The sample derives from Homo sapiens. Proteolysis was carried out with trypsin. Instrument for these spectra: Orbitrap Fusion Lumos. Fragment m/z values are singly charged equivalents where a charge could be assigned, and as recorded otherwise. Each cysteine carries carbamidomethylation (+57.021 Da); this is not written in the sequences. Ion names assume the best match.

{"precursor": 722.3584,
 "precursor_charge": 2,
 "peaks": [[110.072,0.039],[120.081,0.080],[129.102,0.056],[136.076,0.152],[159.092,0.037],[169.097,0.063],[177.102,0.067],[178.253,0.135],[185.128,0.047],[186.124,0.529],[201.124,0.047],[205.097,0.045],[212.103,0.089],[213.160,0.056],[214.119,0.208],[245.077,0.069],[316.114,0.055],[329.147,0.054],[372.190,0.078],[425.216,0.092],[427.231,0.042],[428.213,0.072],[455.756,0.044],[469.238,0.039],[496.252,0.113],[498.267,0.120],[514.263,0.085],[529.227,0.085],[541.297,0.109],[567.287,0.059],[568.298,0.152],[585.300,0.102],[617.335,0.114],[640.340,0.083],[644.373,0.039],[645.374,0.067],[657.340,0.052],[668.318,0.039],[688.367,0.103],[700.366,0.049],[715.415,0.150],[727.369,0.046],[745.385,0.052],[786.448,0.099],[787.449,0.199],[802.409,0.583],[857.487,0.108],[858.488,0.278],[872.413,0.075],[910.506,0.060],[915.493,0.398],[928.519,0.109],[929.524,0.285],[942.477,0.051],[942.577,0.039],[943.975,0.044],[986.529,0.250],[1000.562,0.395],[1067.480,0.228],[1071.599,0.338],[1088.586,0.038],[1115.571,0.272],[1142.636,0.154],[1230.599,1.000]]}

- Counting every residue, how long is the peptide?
  12 residues long.

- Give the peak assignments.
  185.13: y1
428.21: y3
541.30: y4
688.37: y5
802.41: y6
915.49: y7
986.53: y8
1115.57: y9
1230.60: y10
214.12: b2
329.15: b3
529.23: b5
186.12: a2
245.08: DE internal
316.11: DEA internal
120.08: immonium F

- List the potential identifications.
  NVDEAINFINER(+10)
Estimated confidence: confident, 99%

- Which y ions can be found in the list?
  y1, y3, y4, y5, y6, y7, y8, y9 and y10.